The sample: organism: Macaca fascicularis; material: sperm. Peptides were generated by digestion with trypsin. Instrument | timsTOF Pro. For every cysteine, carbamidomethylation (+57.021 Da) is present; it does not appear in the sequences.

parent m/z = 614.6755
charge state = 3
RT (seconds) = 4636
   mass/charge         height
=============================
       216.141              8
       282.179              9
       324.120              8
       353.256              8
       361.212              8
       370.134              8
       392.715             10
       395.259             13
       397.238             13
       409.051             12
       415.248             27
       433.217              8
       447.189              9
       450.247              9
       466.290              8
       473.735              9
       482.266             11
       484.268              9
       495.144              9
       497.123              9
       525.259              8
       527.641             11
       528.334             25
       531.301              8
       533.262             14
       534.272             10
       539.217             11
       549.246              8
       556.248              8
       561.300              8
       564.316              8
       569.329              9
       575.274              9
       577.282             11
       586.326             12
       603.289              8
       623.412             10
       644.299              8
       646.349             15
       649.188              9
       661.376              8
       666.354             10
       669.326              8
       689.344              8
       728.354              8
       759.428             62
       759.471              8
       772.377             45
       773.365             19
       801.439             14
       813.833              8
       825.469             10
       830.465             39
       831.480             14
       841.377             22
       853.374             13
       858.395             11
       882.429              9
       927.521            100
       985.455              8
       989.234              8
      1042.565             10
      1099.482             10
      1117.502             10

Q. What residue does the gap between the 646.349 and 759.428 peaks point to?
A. The residue matching the gap of 113.079 is leucine or isoleucine (L/I), residue mass 113.084.

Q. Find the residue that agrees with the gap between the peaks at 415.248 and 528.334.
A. The gap equals 113.086 and corresponds to leucine or isoleucine (L/I), which has a residue mass of 113.084.

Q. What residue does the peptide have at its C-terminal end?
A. K, that is, lysine.

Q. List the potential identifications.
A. IITSILCNPALLAEWK (secure)

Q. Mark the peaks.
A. y8 at 927.521 | y6 at 759.428 | y7 at 830.465 | b4 at 415.248 | b5 at 528.334 | y5 at 646.349 | b7 at 801.439 | y4 at 533.262 | b4-H2O at 397.238 | int PALL at 395.259 | b6-H2O at 623.412 | int PAL at 282.179

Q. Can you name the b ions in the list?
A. b4, b5 and b7.